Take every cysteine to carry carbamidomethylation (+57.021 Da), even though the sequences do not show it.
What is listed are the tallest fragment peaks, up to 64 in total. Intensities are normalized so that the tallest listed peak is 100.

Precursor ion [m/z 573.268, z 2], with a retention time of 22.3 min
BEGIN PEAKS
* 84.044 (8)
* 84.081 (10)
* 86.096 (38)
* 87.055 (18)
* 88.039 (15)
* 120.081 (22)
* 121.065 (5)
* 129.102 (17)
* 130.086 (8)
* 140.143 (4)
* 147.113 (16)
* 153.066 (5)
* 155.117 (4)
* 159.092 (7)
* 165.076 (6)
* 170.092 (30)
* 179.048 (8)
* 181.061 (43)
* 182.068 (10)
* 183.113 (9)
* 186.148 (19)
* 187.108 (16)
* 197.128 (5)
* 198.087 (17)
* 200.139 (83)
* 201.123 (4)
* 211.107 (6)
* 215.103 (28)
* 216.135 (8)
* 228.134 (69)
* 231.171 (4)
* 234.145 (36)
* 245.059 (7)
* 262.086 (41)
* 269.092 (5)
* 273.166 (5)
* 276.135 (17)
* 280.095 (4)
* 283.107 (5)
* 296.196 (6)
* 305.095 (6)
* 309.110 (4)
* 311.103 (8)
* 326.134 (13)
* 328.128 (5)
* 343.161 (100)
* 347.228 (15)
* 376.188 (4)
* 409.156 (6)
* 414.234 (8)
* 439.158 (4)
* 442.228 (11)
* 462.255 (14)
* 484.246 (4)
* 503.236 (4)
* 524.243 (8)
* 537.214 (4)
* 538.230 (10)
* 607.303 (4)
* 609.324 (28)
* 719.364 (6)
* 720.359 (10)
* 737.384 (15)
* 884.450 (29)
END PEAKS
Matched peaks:
b2	262.09
L/I immonium	86.10
y2	234.15
y7	884.45
y5	609.32
F immonium	120.08
a1	87.06
y1-H2O	129.10
b2-CH4SO	198.09
y1	147.11
y6	737.38
D immonium	88.04
y3	347.23
y4	462.26
K-NH3 immonium	84.08
y6-NH3	720.36
int(FQFD)	538.23
Q-NH3 immonium	84.04
y1-NH3	130.09
y2-H2O	216.14
b2-NH3	245.06
b3	409.16
int(FDI)	376.19
b4	537.21
First choice: NM(+15.99)FQFDISK
Certainty: about even
Other candidates: NM(+15.99)FQFDLSK (about even)
The sequence fits with Ile and with Leu.
Neutral mass: 1144.521 Da

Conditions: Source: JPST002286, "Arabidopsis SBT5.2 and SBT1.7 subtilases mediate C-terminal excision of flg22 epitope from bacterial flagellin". The sample: organism: Arabidopsis thaliana; strain: Columbia; material: native 2D gel piece of submerged culture medium; genotype: wild type; medium: B5 liquid medium with 1% sucrose; extract: in-gel Lys-C/trypsin digest. Digestion was done with trypsin. MS instrument: Q Exactive | fragmentation: HCD.